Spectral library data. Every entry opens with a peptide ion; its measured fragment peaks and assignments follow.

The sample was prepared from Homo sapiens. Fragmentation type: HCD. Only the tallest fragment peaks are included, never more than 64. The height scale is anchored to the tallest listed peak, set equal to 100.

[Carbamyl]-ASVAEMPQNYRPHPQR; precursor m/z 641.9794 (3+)
- mass=115.050, height=24 (b1)
- mass=120.081, height=3
- mass=129.102, height=3
- mass=136.076, height=3 (imm. Y)
- mass=141.066, height=6
- mass=143.118, height=5 (VA-28 internal)
- mass=147.113, height=6
- mass=159.077, height=9
- mass=159.113, height=20 (SV-28 internal)
- mass=171.113, height=7 (VA internal)
- mass=172.072, height=5
- mass=174.087, height=7 (a2)
- mass=175.119, height=19 (y1)
- mass=184.072, height=19 (b2-18)
- mass=187.108, height=8 (SV internal)
- mass=201.087, height=9 (AE internal)
- mass=202.082, height=44 (b2)
- mass=212.140, height=4
- mass=226.119, height=4 (PQ internal)
- mass=234.124, height=5
- mass=240.134, height=14 (SVA-18 internal)
- mass=255.145, height=22
- mass=258.145, height=7 (SVA internal)
- mass=260.197, height=4
- mass=269.125, height=14
- mass=273.156, height=11 (a3)
- mass=283.140, height=74 (b3-18)
- mass=285.156, height=8
- mass=300.156, height=7 (VAE internal)
- mass=301.151, height=55 (b3)
- mass=321.178, height=3
- mass=329.182, height=3
- mass=339.203, height=3
- mass=357.250, height=46
- mass=372.188, height=35 (b4)
- mass=373.281, height=3
- mass=382.209, height=21
- mass=387.188, height=4 (SVAE internal)
- mass=400.231, height=8 (y3)
- mass=444.294, height=15
- mass=468.246, height=3
- mass=469.256, height=4
- mass=470.334, height=5
- mass=495.294, height=3
- mass=501.231, height=11 (b5)
- mass=581.361, height=4
- mass=582.369, height=4
- mass=598.393, height=54
- mass=599.285, height=11
- mass=624.259, height=3
- mass=624.374, height=9
- mass=625.269, height=3
- mass=634.343, height=13 (y5)
- mass=638.322, height=6 (y10-17^2)
- mass=646.835, height=52 (y10^2)
- mass=712.355, height=37 (y11^2)
- mass=767.873, height=5 (y12-18^2)
- mass=776.877, height=46 (y12^2)
- mass=803.884, height=5 (y13-17^2)
- mass=812.396, height=100 (y13^2)
- mass=848.395, height=4
- mass=861.930, height=12 (y14^2)
- mass=905.446, height=14 (y15^2)
- mass=1021.495, height=4
Match confidence: 99%

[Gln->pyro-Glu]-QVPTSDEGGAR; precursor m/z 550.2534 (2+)
- mass=116.071, height=1
- mass=129.102, height=6
- mass=130.086, height=2
- mass=147.113, height=3
- mass=158.092, height=1 (y1-17)
- mass=171.112, height=20 (PT-28 internal)
- mass=175.119, height=6 (y1)
- mass=181.097, height=4 (PT-18 internal)
- mass=183.113, height=8 (a2)
- mass=199.107, height=18 (PT internal)
- mass=211.108, height=1 (b2)
- mass=215.140, height=1
- mass=240.133, height=1
- mass=242.149, height=1
- mass=250.119, height=2
- mass=258.145, height=3
- mass=268.127, height=6 (PTS-18 internal)
- mass=286.140, height=1 (PTS internal)
- mass=303.177, height=2 (y3)
- mass=308.160, height=1 (b3)
- mass=360.199, height=17 (y4)
- mass=361.197, height=2
- mass=370.688, height=1
- mass=383.156, height=1
- mass=401.166, height=8 (PTSD internal)
- mass=402.176, height=3
- mass=427.193, height=9
- mass=436.197, height=10 (y9-18^2)
- mass=445.203, height=100 (y9^2)
- mass=471.230, height=1 (y5-18)
- mass=489.240, height=20 (y5)
- mass=530.207, height=2 (PTSDE internal)
- mass=588.336, height=5
- mass=604.268, height=22 (y6)
- mass=605.263, height=5
- mass=673.287, height=6 (y7-18)
- mass=691.298, height=62 (y7)
- mass=699.368, height=2
- mass=716.388, height=2
- mass=756.327, height=1
- mass=774.336, height=6 (y8-18)
- mass=792.346, height=49 (y8)
- mass=802.330, height=17
- mass=803.351, height=9
- mass=847.421, height=2
- mass=871.388, height=3 (y9-18)
- mass=889.399, height=8 (y9)
Match confidence: 99%

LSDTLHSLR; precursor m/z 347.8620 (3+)
- mass=74.061, height=3 (imm. T)
- mass=84.045, height=2
- mass=84.082, height=2
- mass=86.097, height=100 (imm. L/I)
- mass=87.056, height=1
- mass=88.040, height=3 (imm. D)
- mass=102.055, height=3
- mass=104.053, height=3
- mass=110.072, height=5 (imm. H)
- mass=112.088, height=1 (imm. R-17)
- mass=120.081, height=4
- mass=129.102, height=1
- mass=136.076, height=5
- mass=147.113, height=1
- mass=157.061, height=1
- mass=158.093, height=1 (y1-17)
- mass=173.129, height=4 (a2)
- mass=175.072, height=2 (SD-28 internal)
- mass=175.119, height=11 (y1)
- mass=187.144, height=2 (TL-28 internal)
- mass=193.098, height=1
- mass=197.129, height=1 (TL-18 internal)
- mass=201.126, height=2 (b2)
- mass=203.066, height=3 (SD internal)
- mass=207.114, height=1
- mass=215.139, height=16 (TL internal)
- mass=217.138, height=1
- mass=233.165, height=2
- mass=243.134, height=7
- mass=249.160, height=4
- mass=256.651, height=8 (y4^2)
- mass=277.156, height=3
- mass=286.104, height=3 (SDT-18 internal)
- mass=286.152, height=1
- mass=288.203, height=1 (y2)
- mass=304.114, height=5 (SDT internal)
- mass=304.160, height=2
- mass=313.193, height=4 (y5^2)
- mass=354.711, height=2 (y6-18^2)
- mass=363.717, height=6 (y6^2)
- mass=375.235, height=8 (y3)
- mass=393.749, height=1
- mass=399.188, height=1 (b4-18)
- mass=401.214, height=3
- mass=421.231, height=7 (y7^2)
- mass=434.217, height=3
- mass=448.236, height=1
- mass=449.234, height=2
- mass=451.231, height=28
- mass=455.742, height=3 (y8-18^2)
- mass=459.278, height=1
- mass=464.747, height=21 (y8^2)
- mass=494.269, height=1
- mass=512.295, height=16 (y4)
- mass=562.255, height=3
- mass=562.330, height=1
- mass=580.273, height=18
- mass=625.379, height=5 (y5)
- mass=726.424, height=3 (y6)
Match confidence: 99%

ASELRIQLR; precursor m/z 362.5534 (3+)
- mass=112.087, height=2 (imm. R-17)
- mass=113.071, height=3
- mass=115.087, height=1
- mass=120.081, height=2
- mass=126.055, height=1
- mass=129.103, height=2
- mass=131.082, height=9 (a2)
- mass=149.023, height=3
- mass=156.113, height=1
- mass=158.093, height=2 (y1-17)
- mass=159.077, height=7 (b2)
- mass=171.077, height=1
- mass=175.119, height=12 (y1)
- mass=179.941, height=1
- mass=189.087, height=4 (SE-28 internal)
- mass=192.944, height=2
- mass=197.129, height=2
- mass=199.072, height=1 (SE-18 internal)
- mass=211.430, height=1
- mass=213.384, height=1
- mass=215.140, height=2
- mass=217.081, height=3 (SE internal)
- mass=247.339, height=1
- mass=253.167, height=6
- mass=257.659, height=1
- mass=271.175, height=2 (y2-17)
- mass=288.203, height=2 (y2)
- mass=343.228, height=4 (y5^2)
- mass=399.234, height=3 (y3-17)
- mass=399.769, height=52 (y6^2)
- mass=416.261, height=8 (y3)
- mass=431.242, height=2
- mass=455.285, height=9 (y7-18^2)
- mass=464.291, height=52 (y7^2)
- mass=483.793, height=2
- mass=498.801, height=13 (y8-18^2)
- mass=507.807, height=100 (y8^2)
- mass=512.799, height=11
- mass=529.347, height=10 (y4)
- mass=668.415, height=7 (y5-17)
- mass=710.265, height=2
- mass=725.470, height=2
- mass=727.415, height=2
- mass=781.507, height=6 (y6-17)
- mass=812.498, height=2
- mass=972.156, height=2
Match confidence: 99%